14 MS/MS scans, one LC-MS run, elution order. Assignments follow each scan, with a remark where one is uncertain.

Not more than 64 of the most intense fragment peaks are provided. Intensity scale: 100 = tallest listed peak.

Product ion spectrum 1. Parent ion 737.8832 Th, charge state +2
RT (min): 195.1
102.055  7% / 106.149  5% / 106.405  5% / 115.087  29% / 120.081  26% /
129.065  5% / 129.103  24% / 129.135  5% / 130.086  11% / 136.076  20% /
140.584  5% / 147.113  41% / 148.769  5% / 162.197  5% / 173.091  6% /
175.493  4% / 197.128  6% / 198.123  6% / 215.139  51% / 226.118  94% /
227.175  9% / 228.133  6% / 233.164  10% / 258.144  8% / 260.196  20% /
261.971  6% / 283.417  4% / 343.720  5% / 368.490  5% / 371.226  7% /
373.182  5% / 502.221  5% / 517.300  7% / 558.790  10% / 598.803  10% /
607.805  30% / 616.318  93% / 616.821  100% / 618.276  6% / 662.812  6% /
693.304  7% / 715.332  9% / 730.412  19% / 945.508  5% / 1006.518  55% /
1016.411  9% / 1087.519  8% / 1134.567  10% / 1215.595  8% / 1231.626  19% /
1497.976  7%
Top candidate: EIPQFENVQEIK selected as M+1
Probability correct: 99%
Calculated monoisotopic mass: 1472.7511 Da
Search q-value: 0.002
Explained peaks: {"147.113": "y1", "260.196": "y2", "517.300": "y4", "730.412": "y6", "1006.518": "y8", "1134.567": "y9", "1231.626": "y10", "616.318": "y10++", "129.103": "y1-H2O", "130.086": "y1-NH3", "371.226": "y3-H2O", "558.790": "y9-H2O++", "607.805": "y10-NH3++", "102.055": "a1", "215.139": "a2", "198.123": "PQ-CO internal", "226.118": "PQ internal", "228.133": "VQ internal", "120.081": "imm. F", "616.821": "y10++ M+1"}

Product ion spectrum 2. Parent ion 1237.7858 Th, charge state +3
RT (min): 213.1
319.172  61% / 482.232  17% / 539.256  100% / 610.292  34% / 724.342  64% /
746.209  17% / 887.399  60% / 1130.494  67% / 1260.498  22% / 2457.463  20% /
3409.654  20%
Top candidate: NDC(+57.02)GDNSDEANC(+57.02)GTNC(+57.02)NFDTGTC(+57.02)GWYNAGYGSR selected as M+2
Probability correct: 55%
Explained peaks: {"319.172": "y3", "482.232": "y4", "539.256": "y5", "610.292": "y6", "724.342": "y7", "887.399": "y8", "1130.494": "y10", "746.209": "b7-NH3"}

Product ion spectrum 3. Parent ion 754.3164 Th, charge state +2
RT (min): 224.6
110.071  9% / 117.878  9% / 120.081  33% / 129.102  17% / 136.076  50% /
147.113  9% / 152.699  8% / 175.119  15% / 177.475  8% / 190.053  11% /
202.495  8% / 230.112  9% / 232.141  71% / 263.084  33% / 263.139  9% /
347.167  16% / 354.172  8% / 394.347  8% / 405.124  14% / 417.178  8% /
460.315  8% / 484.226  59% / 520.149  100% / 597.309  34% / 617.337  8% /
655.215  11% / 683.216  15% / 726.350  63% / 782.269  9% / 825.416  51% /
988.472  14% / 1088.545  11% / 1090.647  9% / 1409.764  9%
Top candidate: C(+57.02)FN(-17.03)DYVEIHDGR
Probability correct: 75%
Explained peaks: {"175.119": "y1", "232.141": "y2", "347.167": "y3", "484.226": "y4", "597.309": "y5", "726.350": "y6", "825.416": "y7", "988.472": "y8", "405.124": "b3", "520.149": "b4", "683.216": "b5", "782.269": "b6", "655.215": "a5", "263.139": "YV internal", "110.071": "imm. H", "120.081": "imm. F", "136.076": "imm. Y"}

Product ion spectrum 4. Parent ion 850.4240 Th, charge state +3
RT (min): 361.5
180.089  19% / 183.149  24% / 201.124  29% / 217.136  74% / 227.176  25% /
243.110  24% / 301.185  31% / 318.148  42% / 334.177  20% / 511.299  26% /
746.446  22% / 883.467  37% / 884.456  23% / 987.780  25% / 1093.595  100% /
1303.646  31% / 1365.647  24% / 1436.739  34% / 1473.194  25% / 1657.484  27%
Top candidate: AVYSNSDVYILDDPLSAVDAHVGK selected as M+1
Probability correct: 60%
Explained peaks: {"511.299": "y5", "883.467": "y9", "1093.595": "y11", "1436.739": "y14", "334.177": "b3"}

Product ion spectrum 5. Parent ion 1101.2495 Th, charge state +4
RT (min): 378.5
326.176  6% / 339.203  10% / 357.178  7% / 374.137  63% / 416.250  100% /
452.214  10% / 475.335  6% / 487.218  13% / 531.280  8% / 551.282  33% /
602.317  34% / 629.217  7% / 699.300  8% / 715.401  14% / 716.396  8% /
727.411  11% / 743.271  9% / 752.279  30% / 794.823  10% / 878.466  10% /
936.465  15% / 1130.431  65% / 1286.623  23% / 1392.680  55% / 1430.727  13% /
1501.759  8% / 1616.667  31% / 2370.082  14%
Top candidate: KPDDWDEDEPM(+15.99)EIPDPAAVKPESWLDDEQQYIADPTAK selected as M+2
Probability correct: 60%
Explained peaks: {"416.250": "y4", "531.280": "y5", "602.317": "y6", "715.401": "y7", "878.466": "y8", "1392.680": "y25++", "1130.431": "b9", "752.279": "b12++", "339.203": "PAAV internal", "374.137": "EPM(+15.99) internal", "452.214": "PDPAA internal", "551.282": "PDPAAV internal", "699.300": "PM(+15.99)EIPD internal"}

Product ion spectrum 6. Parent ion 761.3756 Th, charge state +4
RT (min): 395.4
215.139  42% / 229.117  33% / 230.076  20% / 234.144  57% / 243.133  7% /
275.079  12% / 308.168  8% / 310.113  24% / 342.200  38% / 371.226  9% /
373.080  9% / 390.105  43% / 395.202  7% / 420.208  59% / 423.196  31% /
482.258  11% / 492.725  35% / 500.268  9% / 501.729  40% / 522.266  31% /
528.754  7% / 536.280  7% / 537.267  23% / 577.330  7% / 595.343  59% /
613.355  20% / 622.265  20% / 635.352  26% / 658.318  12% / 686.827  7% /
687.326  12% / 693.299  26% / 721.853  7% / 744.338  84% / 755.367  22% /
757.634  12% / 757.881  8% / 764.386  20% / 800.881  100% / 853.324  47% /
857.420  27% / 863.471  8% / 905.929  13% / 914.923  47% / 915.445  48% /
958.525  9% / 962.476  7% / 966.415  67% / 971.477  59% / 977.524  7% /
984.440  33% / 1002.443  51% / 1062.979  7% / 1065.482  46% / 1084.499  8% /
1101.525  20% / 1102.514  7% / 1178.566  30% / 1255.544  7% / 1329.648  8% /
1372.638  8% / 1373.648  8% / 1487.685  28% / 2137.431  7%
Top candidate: ELKEIC(+57.02)NDVLDLLN(+0.98)GHLVLC(+57.02)ASDGESK
Probability correct: 98%
Calculated monoisotopic mass: 3041.4686 Da
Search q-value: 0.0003
Explained peaks: {"234.144": "y2", "420.208": "y4", "622.265": "y6", "693.299": "y7", "853.324": "y8", "966.415": "y9", "1065.482": "y10", "1178.566": "y11", "658.318": "y12++", "1372.638": "y13", "686.827": "y13++", "1487.685": "y14", "744.338": "y14++", "800.881": "y15++", "857.420": "y16++", "914.923": "y17++", "971.477": "y18++", "243.133": "b2", "371.226": "b3", "500.268": "b4", "613.355": "b5", "1002.443": "b8", "501.729": "b8++", "1101.525": "b9", "1329.648": "b11", "721.853": "b12++", "905.929": "y17-H2O++", "962.476": "y18-H2O++", "482.258": "b4-H2O", "595.343": "b5-H2O", "755.367": "b6-H2O", "984.440": "b8-H2O", "492.725": "b8-H2O++", "1084.499": "b9-NH3", "215.139": "a2", "229.117": "LD internal", "230.076": "ND internal", "275.079": "C(+57.02)N internal", "308.168": "GHL internal", "310.113": "N(+0.98)GH internal", "342.200": "LDL internal", "390.105": "C(+57.02)ND internal", "423.196": "LN(+0.98)GH internal", "687.326": "y13++ M+1", "1373.648": "y13 M+1"}

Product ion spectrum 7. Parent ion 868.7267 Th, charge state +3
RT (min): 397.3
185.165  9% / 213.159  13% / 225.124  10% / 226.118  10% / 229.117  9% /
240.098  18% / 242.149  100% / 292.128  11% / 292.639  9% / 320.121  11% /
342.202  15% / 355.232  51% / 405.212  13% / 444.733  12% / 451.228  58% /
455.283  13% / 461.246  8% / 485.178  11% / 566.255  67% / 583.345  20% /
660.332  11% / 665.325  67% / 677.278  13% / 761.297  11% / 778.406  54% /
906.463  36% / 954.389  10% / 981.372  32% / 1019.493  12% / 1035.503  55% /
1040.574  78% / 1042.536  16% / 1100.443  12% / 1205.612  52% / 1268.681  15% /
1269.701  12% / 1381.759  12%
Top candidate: SMEHFEGYFN(+0.98)GVGLEQLVDFER
Probability correct: 90%
Calculated monoisotopic mass: 2603.1639 Da
Explained peaks: {"451.228": "y3", "226.118": "y3++", "566.255": "y4", "665.325": "y5", "778.406": "y6", "906.463": "y7", "1035.503": "y8", "1205.612": "y10", "485.178": "b4", "761.297": "b6", "981.372": "b8", "444.733": "y7-H2O++", "185.165": "LV-CO internal", "213.159": "LV internal", "242.149": "QL internal", "320.121": "FN(+0.98)G internal"}

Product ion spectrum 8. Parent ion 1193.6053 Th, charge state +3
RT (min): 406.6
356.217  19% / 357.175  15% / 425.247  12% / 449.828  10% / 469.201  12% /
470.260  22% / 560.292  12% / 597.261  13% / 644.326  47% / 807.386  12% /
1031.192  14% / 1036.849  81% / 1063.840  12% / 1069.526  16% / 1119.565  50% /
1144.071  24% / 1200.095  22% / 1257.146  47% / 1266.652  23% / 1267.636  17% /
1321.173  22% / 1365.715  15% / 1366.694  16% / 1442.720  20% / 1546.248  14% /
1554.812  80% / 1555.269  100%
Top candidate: LEINPQNEQLLTEIAEFTEVFPSKYPAEAEK selected as M+1
Probability correct: 30%
Next best: LEINPQNEQ(+0.98)LLTEIAEFTEVFPSKYPAEAEK (30%); LEINPQN(+0.98)EQLLTEIAEFTEVFPSKYPAEAEK (25%)
Explained peaks for the first candidate: {"644.326": "y6", "807.386": "y7", "1119.565": "y10", "560.292": "y10++", "1266.652": "y11", "1365.715": "y12", "1200.095": "y21++", "356.217": "b3", "470.260": "b4", "1546.248": "y27-NH3++", "357.175": "EIN internal", "469.201": "PQNE internal", "597.261": "PQNEQ internal"}

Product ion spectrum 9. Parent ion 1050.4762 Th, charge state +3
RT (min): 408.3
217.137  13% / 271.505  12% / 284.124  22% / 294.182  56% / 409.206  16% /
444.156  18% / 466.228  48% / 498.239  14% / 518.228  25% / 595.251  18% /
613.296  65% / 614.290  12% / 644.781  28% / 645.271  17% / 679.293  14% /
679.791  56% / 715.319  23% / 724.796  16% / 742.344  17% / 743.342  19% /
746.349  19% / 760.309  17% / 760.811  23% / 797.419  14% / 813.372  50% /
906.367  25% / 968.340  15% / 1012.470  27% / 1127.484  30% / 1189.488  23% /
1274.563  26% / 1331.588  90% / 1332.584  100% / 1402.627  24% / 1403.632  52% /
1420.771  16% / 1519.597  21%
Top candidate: IMSGELDC(+57.02)PADVC(+57.02)ALLAGFDAQAEFGDFK selected as M+2
Probability correct: 99%
Calculated monoisotopic mass: 3146.4035 Da
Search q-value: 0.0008
Explained peaks: {"294.182": "y2", "409.206": "y3", "466.228": "y4", "613.296": "y5", "742.344": "y6", "813.372": "y7", "1012.470": "y9", "1127.484": "y10", "1274.563": "y11", "1331.588": "y12", "1402.627": "y13", "518.228": "b5", "746.349": "b7", "906.367": "b8", "1189.488": "b11", "1519.597": "b14", "217.137": "a2", "284.124": "PAD internal", "444.156": "DC(+57.02)PA internal", "743.342": "y6 M+1", "1332.584": "y12 M+1", "1403.632": "y13 M+1"}

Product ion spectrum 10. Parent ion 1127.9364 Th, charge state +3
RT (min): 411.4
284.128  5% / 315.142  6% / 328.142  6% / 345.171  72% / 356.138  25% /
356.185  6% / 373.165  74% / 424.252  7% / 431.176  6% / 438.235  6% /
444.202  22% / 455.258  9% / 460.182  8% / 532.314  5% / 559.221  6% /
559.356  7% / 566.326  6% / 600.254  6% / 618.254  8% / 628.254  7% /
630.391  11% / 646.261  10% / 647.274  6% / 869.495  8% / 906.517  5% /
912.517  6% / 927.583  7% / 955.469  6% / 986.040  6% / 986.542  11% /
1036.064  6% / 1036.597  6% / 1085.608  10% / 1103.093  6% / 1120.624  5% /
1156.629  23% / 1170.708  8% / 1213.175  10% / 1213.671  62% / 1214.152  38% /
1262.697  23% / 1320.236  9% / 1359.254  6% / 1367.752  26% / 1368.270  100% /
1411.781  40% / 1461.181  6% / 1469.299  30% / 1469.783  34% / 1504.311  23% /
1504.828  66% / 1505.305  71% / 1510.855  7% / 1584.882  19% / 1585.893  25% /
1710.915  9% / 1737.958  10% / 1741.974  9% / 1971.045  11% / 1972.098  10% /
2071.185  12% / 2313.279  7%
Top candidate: WWADSPLVNAAVVTEGVGLEDKDILAAGLLTR selected as M+2
Probability correct: 90%
Calculated monoisotopic mass: 3378.7824 Da
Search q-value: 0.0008
Explained peaks: {"559.356": "y5", "630.391": "y6", "927.583": "y9", "1170.708": "y11", "1584.882": "y15", "1971.045": "y19", "986.040": "y19++", "1120.624": "y22++", "1213.175": "y24++", "1262.697": "y25++", "1367.752": "y27++", "1504.311": "y30++", "373.165": "b2", "444.202": "b3", "559.221": "b4", "646.261": "b5", "955.469": "b8", "1510.855": "y14-NH3", "1359.254": "y27-NH3++", "628.254": "b5-H2O", "345.171": "a2", "424.252": "PLVN internal", "460.182": "WADS internal", "566.326": "PLVNAA internal", "986.542": "y19++ M+1", "1213.671": "y24++ M+1", "1585.893": "y15 M+1"}

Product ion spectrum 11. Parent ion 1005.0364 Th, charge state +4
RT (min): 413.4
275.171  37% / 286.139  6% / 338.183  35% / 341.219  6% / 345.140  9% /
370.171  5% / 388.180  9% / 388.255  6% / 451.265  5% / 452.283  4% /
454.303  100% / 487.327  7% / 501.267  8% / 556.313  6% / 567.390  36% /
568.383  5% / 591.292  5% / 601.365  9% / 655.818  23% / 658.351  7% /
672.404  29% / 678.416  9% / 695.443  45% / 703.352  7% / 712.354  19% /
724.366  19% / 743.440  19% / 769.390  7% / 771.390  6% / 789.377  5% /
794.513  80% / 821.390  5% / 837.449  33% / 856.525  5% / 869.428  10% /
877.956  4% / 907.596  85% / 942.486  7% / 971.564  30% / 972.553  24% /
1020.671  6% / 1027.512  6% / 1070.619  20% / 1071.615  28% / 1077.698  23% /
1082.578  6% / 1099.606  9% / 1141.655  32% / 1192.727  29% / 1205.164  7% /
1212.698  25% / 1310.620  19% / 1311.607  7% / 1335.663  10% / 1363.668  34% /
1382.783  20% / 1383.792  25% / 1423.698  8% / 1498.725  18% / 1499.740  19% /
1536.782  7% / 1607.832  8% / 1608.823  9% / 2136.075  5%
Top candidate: THVLSDAITQDELLAFVDNLNKDDGVDGILVQLPLPK selected as M+1
Probability correct: 90%
Next best: THVLSDAITQDELLAFVDNLN(+0.98)KDDGVDGILVQLPLPK (5%)
Calculated monoisotopic mass: 4015.1154 Da
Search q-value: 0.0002
Explained peaks for the first candidate: {"454.303": "y4", "567.390": "y5", "695.443": "y6", "794.513": "y7", "907.596": "y8", "1020.671": "y9", "1077.698": "y10", "1192.727": "y11", "1205.164": "y22++", "338.183": "b3", "451.265": "b4", "724.366": "b7", "837.449": "b8", "591.292": "b11++", "1310.620": "b12", "655.818": "b12++", "1423.698": "b13", "712.354": "b13++", "1536.782": "b14", "1607.832": "b15", "877.956": "b16++", "1498.725": "b28++", "678.416": "y6-NH3", "703.352": "b13-H2O++", "869.428": "b16-NH3++", "286.139": "DGI internal", "341.219": "LVQ internal", "345.140": "TQD internal", "452.283": "QLPL internal", "1608.823": "b15 M+1"}

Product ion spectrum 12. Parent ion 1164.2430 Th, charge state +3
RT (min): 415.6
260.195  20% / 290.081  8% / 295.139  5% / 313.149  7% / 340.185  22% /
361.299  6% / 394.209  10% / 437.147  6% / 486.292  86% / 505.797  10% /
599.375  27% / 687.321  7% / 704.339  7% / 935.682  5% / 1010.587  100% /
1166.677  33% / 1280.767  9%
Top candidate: TMLMNIATQEWDPELC(+57.02)EFLGVPQSVLPEIK selected as M+2
Probability correct: 55%
Explained peaks: {"260.195": "y2", "486.292": "y4", "599.375": "y5", "1010.587": "y9", "505.797": "y9++", "1166.677": "y11", "687.321": "b6-NH3", "290.081": "C(+57.02)E internal", "295.139": "PQS-H2O internal", "313.149": "PQS internal", "340.185": "PEL internal", "437.147": "C(+57.02)EF internal"}

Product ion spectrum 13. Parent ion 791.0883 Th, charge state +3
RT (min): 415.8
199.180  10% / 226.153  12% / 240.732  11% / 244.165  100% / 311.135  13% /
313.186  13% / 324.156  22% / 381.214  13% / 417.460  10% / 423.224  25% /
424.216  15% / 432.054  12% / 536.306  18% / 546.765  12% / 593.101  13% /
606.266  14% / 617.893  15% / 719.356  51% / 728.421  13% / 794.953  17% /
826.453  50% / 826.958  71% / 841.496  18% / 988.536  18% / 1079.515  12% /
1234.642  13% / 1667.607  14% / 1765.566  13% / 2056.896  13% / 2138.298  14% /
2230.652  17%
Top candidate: MFQQALPPEVIQM(+15.99)IIEELPK selected as M+1
Probability correct: 90%
Calculated monoisotopic mass: 2369.2375 Da
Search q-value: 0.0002
Explained peaks: {"244.165": "y2", "728.421": "y6", "841.496": "y7", "988.536": "y8", "826.453": "y14++", "606.266": "b5", "719.356": "b6", "226.153": "y2-H2O", "313.186": "QAL internal", "324.156": "PPE internal", "423.224": "PPEV internal", "536.306": "PPEVI internal", "826.958": "y14++ M+1"}

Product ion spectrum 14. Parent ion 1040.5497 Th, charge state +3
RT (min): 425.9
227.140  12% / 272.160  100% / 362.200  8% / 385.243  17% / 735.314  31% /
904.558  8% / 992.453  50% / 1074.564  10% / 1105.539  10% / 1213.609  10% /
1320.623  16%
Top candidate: SAILPTDTVTTMLIVLQSQLGSIDEENTK selected as M+2
Probability correct: 90%
Calculated monoisotopic mass: 3116.6163 Da
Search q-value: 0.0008
Explained peaks: {"362.200": "y3", "735.314": "y6", "992.453": "y9", "1105.539": "y10", "1320.623": "y12", "272.160": "b3", "385.243": "b4", "1213.609": "b12-H2O"}

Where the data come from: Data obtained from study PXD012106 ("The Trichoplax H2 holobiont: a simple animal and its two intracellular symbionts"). This sample is of Trichoplax sp. H2 origin. The sample: material: whole animals. Proteins were proteolysed with trypsin. Peptides were fragmented with HCD and the spectra were recorded on Q Exactive.